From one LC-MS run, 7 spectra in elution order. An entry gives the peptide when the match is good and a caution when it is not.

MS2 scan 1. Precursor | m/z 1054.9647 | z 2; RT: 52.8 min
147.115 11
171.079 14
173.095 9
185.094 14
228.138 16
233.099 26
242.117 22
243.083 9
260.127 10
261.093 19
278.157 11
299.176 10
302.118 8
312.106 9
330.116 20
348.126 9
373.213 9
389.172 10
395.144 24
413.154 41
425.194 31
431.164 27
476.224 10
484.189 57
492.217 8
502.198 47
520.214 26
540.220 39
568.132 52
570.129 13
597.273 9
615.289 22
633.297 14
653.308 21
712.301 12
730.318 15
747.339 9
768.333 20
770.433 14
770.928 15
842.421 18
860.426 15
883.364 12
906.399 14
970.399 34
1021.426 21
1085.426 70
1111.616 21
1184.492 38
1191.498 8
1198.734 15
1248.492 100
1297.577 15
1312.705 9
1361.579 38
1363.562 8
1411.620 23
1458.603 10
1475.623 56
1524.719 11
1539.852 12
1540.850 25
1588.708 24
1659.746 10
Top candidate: EMSTALNLYDSDDIDM(+15.99)MK isolated at M+1 (0.90); else EMSTALNLYDSDDIDMM(+15.99)K isolated at M+1 (0.05)
These differ only in where the modification sits.
Mods: oxidation on M16
Molecular formula: C86H138N20O35S3
Intensity explained: 71%
What each peak is (best match):
147.115 11 y1
171.079 14 unassigned
173.095 9 int. TA
185.094 14 unassigned
228.138 16 int. LN
233.099 26 a2
242.117 22 int. STA-18
243.083 9 b2-18
260.127 10 int. STA
261.093 19 b2
278.157 11 y2
299.176 10 int. ALN
302.118 8 unassigned
312.106 9 unassigned
330.116 20 b3-18
348.126 9 b3
373.213 9 int. STAL
389.172 10 unassigned
395.144 24 unassigned
413.154 41 unassigned
425.194 31 y3
431.164 27 b4-18
476.224 10 y4-64
484.189 57 unassigned
492.217 8 a5
502.198 47 b5-18
520.214 26 b5
540.220 39 y4
568.132 52 unassigned
570.129 13 unassigned
597.273 9 unassigned
615.289 22 b6-18
633.297 14 b6
653.308 21 y5
712.301 12 unassigned
730.318 15 b7-17
747.339 9 b7
768.333 20 y6
770.433 14 unassigned
770.928 15 unassigned
842.421 18 b8-18
860.426 15 b8
883.364 12 y7
906.399 14 y8-64
970.399 34 y8
1021.426 21 y9-64
1085.426 70 y9
1111.616 21 unassigned
1184.492 38 y10-64
1191.498 8 unassigned
1198.734 15 unassigned
1248.492 100 y10
1297.577 15 y11-64
1312.705 9 unassigned
1361.579 38 y11
1363.562 8 unassigned
1411.620 23 y12-64
1458.603 10 y12-17
1475.623 56 y12
1524.719 11 unassigned
1539.852 12 unassigned
1540.850 25 unassigned
1588.708 24 y13
1659.746 10 y14

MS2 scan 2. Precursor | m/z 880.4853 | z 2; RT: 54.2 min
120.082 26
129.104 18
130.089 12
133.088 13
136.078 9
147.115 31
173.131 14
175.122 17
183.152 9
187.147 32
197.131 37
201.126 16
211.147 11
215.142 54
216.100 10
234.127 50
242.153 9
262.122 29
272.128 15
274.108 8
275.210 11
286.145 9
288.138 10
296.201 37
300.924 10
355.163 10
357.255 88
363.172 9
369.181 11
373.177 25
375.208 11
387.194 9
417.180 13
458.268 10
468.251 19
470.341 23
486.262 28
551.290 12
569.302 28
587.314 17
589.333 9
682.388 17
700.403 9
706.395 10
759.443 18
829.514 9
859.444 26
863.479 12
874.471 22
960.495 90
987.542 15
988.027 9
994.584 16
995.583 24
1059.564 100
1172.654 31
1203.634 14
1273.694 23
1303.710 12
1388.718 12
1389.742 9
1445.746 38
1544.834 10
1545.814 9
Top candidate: LTVGDTIVTC(+57.02)NDLPIK isolated at M+1 (0.99)
Mods: carbamidomethylation on C10
Molecular formula: C76H131N19O26S
Intensity explained: 66%
From protein: Topological determinant of cell division (CKN69_00355, A0A7Z8G690)
What each peak is:
120.082 26 unassigned
129.104 18 y1-18
130.089 12 y1-17
133.088 13 unassigned
136.078 9 unassigned
147.115 31 y1
173.131 14 int. TV-28
175.122 17 unassigned
183.152 9 int. LP-28
187.147 32 a2
197.131 37 b2-18
201.126 16 int. TV
211.147 11 int. LP
215.142 54 b2
216.100 10 unassigned
234.127 50 unassigned
242.153 9 unassigned
262.122 29 unassigned
272.128 15 int. VGD
274.108 8 int. GDT
275.210 11 unassigned
286.145 9 unassigned
288.138 10 unassigned
296.201 37 b3-18
300.924 10 unassigned
355.163 10 unassigned
357.255 88 y3
363.172 9 unassigned
369.181 11 unassigned
373.177 25 int. TVGD
375.208 11 unassigned
387.194 9 int. GDTI
417.180 13 unassigned
458.268 10 a5
468.251 19 b5-18
470.341 23 y4
486.262 28 b5
551.290 12 unassigned
569.302 28 b6-18
587.314 17 b6
589.333 9 unassigned
682.388 17 b7-18
700.403 9 b7
706.395 10 unassigned
759.443 18 unassigned
829.514 9 unassigned
859.444 26 y7
863.479 12 unassigned
874.471 22 unassigned
960.495 90 y8
987.542 15 unassigned
988.027 9 unassigned
994.584 16 unassigned
995.583 24 unassigned
1059.564 100 y9
1172.654 31 y10
1203.634 14 unassigned
1273.694 23 y11
1303.710 12 unassigned
1388.718 12 y12
1389.742 9 unassigned
1445.746 38 y13
1544.834 10 unassigned
1545.814 9 unassigned

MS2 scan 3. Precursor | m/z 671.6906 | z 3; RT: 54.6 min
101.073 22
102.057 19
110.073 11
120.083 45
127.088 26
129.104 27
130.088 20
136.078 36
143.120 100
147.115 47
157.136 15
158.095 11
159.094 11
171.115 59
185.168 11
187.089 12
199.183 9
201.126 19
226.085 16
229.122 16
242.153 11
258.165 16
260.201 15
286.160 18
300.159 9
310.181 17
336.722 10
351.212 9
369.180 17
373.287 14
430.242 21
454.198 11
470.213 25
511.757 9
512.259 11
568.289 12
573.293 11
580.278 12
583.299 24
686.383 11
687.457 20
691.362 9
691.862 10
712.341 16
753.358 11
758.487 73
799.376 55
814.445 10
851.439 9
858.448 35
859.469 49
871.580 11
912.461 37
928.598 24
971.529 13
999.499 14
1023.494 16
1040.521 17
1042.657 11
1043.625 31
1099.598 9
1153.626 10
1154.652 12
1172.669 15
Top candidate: VWSKDELIQLSELC(+57.02)YK isolated at M+2 (0.99)
Mods: carbamidomethylation on C14
Molecular formula: C91H143N21O28S
Intensity explained: 38%
What each peak is:
101.073 22 imm(Q)
102.057 19 imm(E)
110.073 11 unassigned
120.083 45 unassigned
127.088 26 unassigned
129.104 27 y1-18
130.088 20 y1-17
136.078 36 imm(Y)
143.120 100 unassigned
147.115 47 y1
157.136 15 unassigned
158.095 11 unassigned
159.094 11 imm(W)
171.115 59 unassigned
185.168 11 unassigned
187.089 12 unassigned
199.183 9 unassigned
201.126 19 unassigned
226.085 16 unassigned
229.122 16 unassigned
242.153 11 unassigned
258.165 16 a2
260.201 15 unassigned
286.160 18 b2
300.159 9 unassigned
310.181 17 y2
336.722 10 unassigned
351.212 9 unassigned
369.180 17 unassigned
373.287 14 unassigned
430.242 21 unassigned
454.198 11 unassigned
470.213 25 y3
511.757 9 y8-18(2+)
512.259 11 y8-18(2+)+i
568.289 12 unassigned
573.293 11 unassigned
580.278 12 unassigned
583.299 24 y4
686.383 11 unassigned
687.457 20 unassigned
691.362 9 unassigned
691.862 10 unassigned
712.341 16 y5
753.358 11 unassigned
758.487 73 unassigned
799.376 55 y6
814.445 10 unassigned
851.439 9 b14(2+)
858.448 35 b7
859.469 49 unassigned
871.580 11 unassigned
912.461 37 y7
928.598 24 unassigned
971.529 13 b8
999.499 14 unassigned
1023.494 16 y8-17
1040.521 17 y8
1042.657 11 unassigned
1043.625 31 unassigned
1099.598 9 b9
1153.626 10 unassigned
1154.652 12 unassigned
1172.669 15 unassigned

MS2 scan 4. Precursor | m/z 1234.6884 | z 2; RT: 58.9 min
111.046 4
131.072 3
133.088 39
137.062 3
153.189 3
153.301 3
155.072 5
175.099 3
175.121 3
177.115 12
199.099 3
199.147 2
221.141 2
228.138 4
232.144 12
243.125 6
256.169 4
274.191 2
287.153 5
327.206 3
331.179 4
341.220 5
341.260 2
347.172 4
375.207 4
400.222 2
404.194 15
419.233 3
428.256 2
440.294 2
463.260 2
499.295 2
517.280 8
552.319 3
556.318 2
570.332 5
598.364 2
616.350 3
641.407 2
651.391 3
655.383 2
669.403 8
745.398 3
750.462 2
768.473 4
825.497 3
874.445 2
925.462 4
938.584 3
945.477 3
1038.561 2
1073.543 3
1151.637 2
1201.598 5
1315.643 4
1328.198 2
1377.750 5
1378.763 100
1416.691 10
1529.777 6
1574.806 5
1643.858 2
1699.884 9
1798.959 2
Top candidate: VVGIATGAVGLITNGAQAEEVIGN(+0.98)GR isolated at M+1 (0.90)
Mods: deamidation on N24
Molecular formula: C105H179N31O37
Intensity explained: 35%
What each peak is:
111.046 4 unassigned
131.072 3 unassigned
133.088 39 unassigned
137.062 3 unassigned
153.189 3 unassigned
153.301 3 unassigned
155.072 5 unassigned
175.099 3 unassigned
175.121 3 y1
177.115 12 unassigned
199.099 3 unassigned
199.147 2 b2
221.141 2 unassigned
228.138 4 int. GAV
232.144 12 y2
243.125 6 unassigned
256.169 4 b3
274.191 2 unassigned
287.153 5 unassigned
327.206 3 unassigned
331.179 4 unassigned
341.220 5 int. VGIA
341.260 2 unassigned
347.172 4 y3
375.207 4 unassigned
400.222 2 unassigned
404.194 15 y4
419.233 3 unassigned
428.256 2 unassigned
440.294 2 b5
463.260 2 unassigned
499.295 2 unassigned
517.280 8 y5
552.319 3 unassigned
556.318 2 unassigned
570.332 5 unassigned
598.364 2 b7
616.350 3 y6
641.407 2 a8
651.391 3 b8-18
655.383 2 unassigned
669.403 8 b8
745.398 3 y7
750.462 2 b9-18
768.473 4 b9
825.497 3 b10
874.445 2 y8
925.462 4 unassigned
938.584 3 b11
945.477 3 y9
1038.561 2 unassigned
1073.543 3 y10
1151.637 2 unassigned
1201.598 5 y12
1315.643 4 y13
1328.198 2 unassigned
1377.750 5 unassigned
1378.763 100 unassigned
1416.691 10 y14
1529.777 6 y15
1574.806 5 unassigned
1643.858 2 unassigned
1699.884 9 y17
1798.959 2 y18

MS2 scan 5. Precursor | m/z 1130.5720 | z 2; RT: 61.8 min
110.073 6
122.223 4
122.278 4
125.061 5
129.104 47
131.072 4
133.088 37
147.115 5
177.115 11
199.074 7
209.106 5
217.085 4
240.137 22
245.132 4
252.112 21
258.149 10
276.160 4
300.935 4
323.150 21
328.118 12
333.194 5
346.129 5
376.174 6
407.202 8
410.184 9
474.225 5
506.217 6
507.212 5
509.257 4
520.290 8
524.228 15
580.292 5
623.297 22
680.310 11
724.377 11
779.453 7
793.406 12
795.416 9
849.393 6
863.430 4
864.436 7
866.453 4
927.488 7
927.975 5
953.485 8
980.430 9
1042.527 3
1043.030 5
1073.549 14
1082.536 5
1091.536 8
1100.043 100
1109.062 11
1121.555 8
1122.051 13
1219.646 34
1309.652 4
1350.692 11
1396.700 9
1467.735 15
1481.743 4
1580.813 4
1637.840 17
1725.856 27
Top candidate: (+43.01)-AHASNVGIASNLESAAGFLMEK (0.90)
Mods: carbamylation on the N-terminus
Molecular formula: C96H154N28O33S
Intensity explained: 45%
What each peak is:
110.073 6 imm(H)
122.223 4 unassigned
122.278 4 unassigned
125.061 5 unassigned
129.104 47 y1-18
131.072 4 unassigned
133.088 37 unassigned
147.115 5 y1
177.115 11 unassigned
199.074 7 unassigned
209.106 5 unassigned
217.085 4 unassigned
240.137 22 unassigned
245.132 4 unassigned
252.112 21 b2
258.149 10 y2-18
276.160 4 y2
300.935 4 unassigned
323.150 21 b3
328.118 12 unassigned
333.194 5 unassigned
346.129 5 unassigned
376.174 6 unassigned
407.202 8 y3
410.184 9 b4
474.225 5 unassigned
506.217 6 b5-18
507.212 5 unassigned
509.257 4 unassigned
520.290 8 y4
524.228 15 b5
580.292 5 unassigned
623.297 22 b6
680.310 11 b7
724.377 11 y6
779.453 7 unassigned
793.406 12 b8
795.416 9 y7
849.393 6 unassigned
863.430 4 unassigned
864.436 7 b9
866.453 4 y8
927.488 7 unassigned
927.975 5 unassigned
953.485 8 y9
980.430 9 unassigned
1042.527 3 unassigned
1043.030 5 unassigned
1073.549 14 y21(2+)
1082.536 5 y10
1091.536 8 unassigned
1100.043 100 unassigned
1109.062 11 unassigned
1121.555 8 parent-18(2+)
1122.051 13 parent-17(2+)
1219.646 34 unassigned
1309.652 4 y12
1350.692 11 unassigned
1396.700 9 y13
1467.735 15 y14
1481.743 4 unassigned
1580.813 4 y15
1637.840 17 y16
1725.856 27 unassigned

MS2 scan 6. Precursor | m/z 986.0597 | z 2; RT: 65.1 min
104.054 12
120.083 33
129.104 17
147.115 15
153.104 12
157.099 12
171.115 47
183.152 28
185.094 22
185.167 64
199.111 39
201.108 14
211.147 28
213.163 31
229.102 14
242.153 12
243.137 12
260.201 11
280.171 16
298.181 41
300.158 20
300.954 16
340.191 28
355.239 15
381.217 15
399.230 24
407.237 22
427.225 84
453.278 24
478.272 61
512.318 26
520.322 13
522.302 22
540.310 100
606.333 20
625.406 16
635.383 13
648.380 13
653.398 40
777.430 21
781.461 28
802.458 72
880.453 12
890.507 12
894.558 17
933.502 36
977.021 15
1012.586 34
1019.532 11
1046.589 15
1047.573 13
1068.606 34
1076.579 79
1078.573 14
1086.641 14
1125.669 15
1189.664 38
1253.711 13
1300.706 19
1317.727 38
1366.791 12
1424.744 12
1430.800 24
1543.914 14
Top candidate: SPLELIQLGEIEQLM(+15.99)LK isolated at M+1 (0.99)
Mods: oxidation on M15
Molecular formula: C88H152N20O28S
Intensity explained: 62%
From protein: Glutathione biosynthesis bifunctional protein GshAB (gshAB, A0AAW8R9R6)
What each peak is:
104.054 12 imm(M)
120.083 33 unassigned
129.104 17 y1-18
147.115 15 y1
153.104 12 unassigned
157.099 12 a2
171.115 47 int. LG
183.152 28 int. PL-28
185.094 22 b2
185.167 64 unassigned
199.111 39 unassigned
201.108 14 unassigned
211.147 28 int. PL
213.163 31 unassigned
229.102 14 unassigned
242.153 12 int. IQ
243.137 12 int. LE
260.201 11 y2
280.171 16 b3-18
298.181 41 b3
300.158 20 int. LGE
300.954 16 unassigned
340.191 28 int. PLE
355.239 15 int. LIQ
381.217 15 unassigned
399.230 24 a4
407.237 22 y3
427.225 84 b4
453.278 24 int. PLEL
478.272 61 unassigned
512.318 26 a5
520.322 13 y4
522.302 22 b5-18
540.310 100 b5
606.333 20 unassigned
625.406 16 unassigned
635.383 13 b6-18
648.380 13 y5
653.398 40 b6
777.430 21 y6
781.461 28 b7
802.458 72 unassigned
880.453 12 unassigned
890.507 12 y7
894.558 17 unassigned
933.502 36 unassigned
977.021 15 unassigned
1012.586 34 y9-64
1019.532 11 unassigned
1046.589 15 unassigned
1047.573 13 unassigned
1068.606 34 unassigned
1076.579 79 y9
1078.573 14 unassigned
1086.641 14 unassigned
1125.669 15 y10-64
1189.664 38 y10
1253.711 13 unassigned
1300.706 19 y11-17
1317.727 38 y11
1366.791 12 unassigned
1424.744 12 unassigned
1430.800 24 y12
1543.914 14 y13

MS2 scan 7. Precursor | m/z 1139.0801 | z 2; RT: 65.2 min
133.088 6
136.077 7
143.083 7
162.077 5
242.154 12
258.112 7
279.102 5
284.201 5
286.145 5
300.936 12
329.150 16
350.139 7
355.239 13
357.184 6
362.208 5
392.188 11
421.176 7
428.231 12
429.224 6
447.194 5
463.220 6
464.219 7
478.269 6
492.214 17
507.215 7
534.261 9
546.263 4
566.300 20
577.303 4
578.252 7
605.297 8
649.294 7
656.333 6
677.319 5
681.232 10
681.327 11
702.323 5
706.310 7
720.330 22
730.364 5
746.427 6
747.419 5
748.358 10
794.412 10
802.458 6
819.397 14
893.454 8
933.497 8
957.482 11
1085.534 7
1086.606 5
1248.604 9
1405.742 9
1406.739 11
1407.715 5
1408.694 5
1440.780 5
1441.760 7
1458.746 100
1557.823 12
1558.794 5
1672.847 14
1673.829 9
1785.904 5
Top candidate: unknown

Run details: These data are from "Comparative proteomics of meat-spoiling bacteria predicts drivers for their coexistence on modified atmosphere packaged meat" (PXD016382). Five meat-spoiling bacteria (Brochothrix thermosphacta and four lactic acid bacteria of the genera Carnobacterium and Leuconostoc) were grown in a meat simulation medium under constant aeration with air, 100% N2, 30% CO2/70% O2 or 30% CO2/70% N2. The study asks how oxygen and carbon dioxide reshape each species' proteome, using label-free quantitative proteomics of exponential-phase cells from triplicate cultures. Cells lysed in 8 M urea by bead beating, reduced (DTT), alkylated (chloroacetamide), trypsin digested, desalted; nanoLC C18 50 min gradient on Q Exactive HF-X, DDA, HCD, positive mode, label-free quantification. Conditions of this sample: material: bacterial cells; medium: meat simulation medium; time: exponential growth phase. The protease here was trypsin. The measurements used Q Exactive HF-X as the mass spectrometer and HCD for fragmentation.